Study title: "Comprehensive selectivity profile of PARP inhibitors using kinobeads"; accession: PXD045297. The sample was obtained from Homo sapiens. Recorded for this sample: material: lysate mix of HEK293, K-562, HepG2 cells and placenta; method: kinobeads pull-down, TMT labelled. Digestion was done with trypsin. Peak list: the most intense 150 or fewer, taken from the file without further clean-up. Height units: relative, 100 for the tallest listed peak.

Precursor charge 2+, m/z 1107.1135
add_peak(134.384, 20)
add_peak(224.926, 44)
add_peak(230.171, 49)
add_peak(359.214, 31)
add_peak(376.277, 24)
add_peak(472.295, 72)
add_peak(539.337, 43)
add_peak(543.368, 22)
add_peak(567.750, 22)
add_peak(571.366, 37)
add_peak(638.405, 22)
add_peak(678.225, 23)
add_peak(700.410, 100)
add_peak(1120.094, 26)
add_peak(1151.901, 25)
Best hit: (tmt)-ELVEVVGNGTYGQVYK(tmt)
Estimated confidence: 90%
Mass error: -0.9 ppm
Matched intensity: 71%
Bonds covered: 7 of 15
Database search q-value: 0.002
Residues whose order the peaks leave open: V5-Q13
Assigned peaks: 700.410 = b4, 472.295 = b2, 230.171 = cleaved tag, 539.337 = y2, 571.366 = b3, 359.214 = b1, 376.277 = y1, 543.368 = a3, 638.405 = y3